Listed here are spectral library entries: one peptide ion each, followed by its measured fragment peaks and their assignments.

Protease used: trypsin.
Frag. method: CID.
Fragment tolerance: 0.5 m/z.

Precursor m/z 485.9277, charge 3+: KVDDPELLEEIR
199.2 (12%)
227.1 (12%)
229.1 (7%)
288.1 (8%) [y2]
330.3 (31%) [y5^2+]
342.3 (8%)
371.7 (10%)
386.6 (12%) [y6^2+]
387.3 (9%)
399.3 (29%) [b7^2+]
403.2 (55%)
406.0 (12%)
417.2 (16%) [y3]
455.9 (100%) [b8^2+]
468.1 (8%)
468.9 (10%)
474.4 (11%)
476.6 (20%)
477.5 (15%)
478.2 (14%)
520.3 (33%) [b9^2+]
525.1 (9%)
538.5 (10%)
546.2 (66%) [y4]
547.2 (23%) [y4 isotope]
550.2 (8%)
553.1 (24%)
584.7 (12%) [b10^2+]
585.6 (7%)
629.1 (10%)
633.3 (7%)
641.4 (12%) [b11^2+ or y5-H2O]
659.2 (20%) [y5]
660.3 (10%) [y5 isotope]
684.2 (20%) [b6]
685.2 (9%) [b6 isotope]
746.3 (36%)
747.3 (7%)
797.2 (20%) [b7]
798.3 (9%) [b7 isotope]
Conf.: secure

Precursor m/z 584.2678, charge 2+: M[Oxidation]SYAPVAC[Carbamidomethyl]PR
235.1 (18%) [b2]
350.2 (16%) [y6^2+]
388.2 (21%)
398.1 (34%) [b3]
399.1 (11%) [b3 isotope]
400.2 (13%)
409.1 (17%)
448.1 (18%)
451.1 (11%) [b4-H2O]
469.1 (65%) [b4]
470.1 (12%) [b4 isotope]
471.8 (11%)
483.9 (16%)
504.2 (10%)
522.1 (18%)
527.6 (21%)
537.5 (17%)
552.4 (14%)
553.5 (21%)
561.3 (11%)
566.2 (19%) [b5]
567.1 (38%)
573.1 (13%)
574.5 (30%)
575.3 (100%) [precursor-H2O^2+]
576.1 (58%)
645.2 (28%)
646.3 (16%)
699.2 (100%) [y6]
700.2 (60%)
701.3 (14%)
758.4 (27%)
770.3 (54%) [y7]
771.3 (34%) [y7 isotope]
779.3 (20%)
827.4 (20%)
828.2 (10%)
896.2 (13%) [b8]
942.3 (21%)
1020.5 (11%) [y9]
Conf.: secure

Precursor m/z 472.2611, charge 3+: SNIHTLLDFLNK
212.0 (22%)
261.2 (24%) [y2]
319.7 (23%)
324.9 (18%)
333.8 (23%) [b6^2+]
368.0 (35%)
374.1 (31%) [y3]
375.2 (29%)
376.1 (33%)
376.9 (48%)
379.9 (24%)
381.8 (38%)
385.2 (18%)
412.1 (29%)
413.1 (35%)
428.9 (30%)
437.2 (19%)
444.7 (22%)
447.8 (32%) [b8^2+]
454.1 (36%)
455.2 (97%)
457.1 (27%)
458.5 (22%)
460.7 (46%)
461.7 (27%)
463.9 (30%)
466.3 (46%) [precursor-H2O^3+]
502.2 (20%)
521.2 (40%) [y4]
540.9 (18%)
594.4 (25%)
598.5 (22%) [y10-H2O^2+]
607.6 (100%) [y10^2+]
636.2 (71%) [y5]
637.2 (18%) [y5 isotope]
731.3 (29%)
732.2 (46%)
733.2 (19%)
749.4 (23%) [y6]
762.3 (37%)
Conf.: secure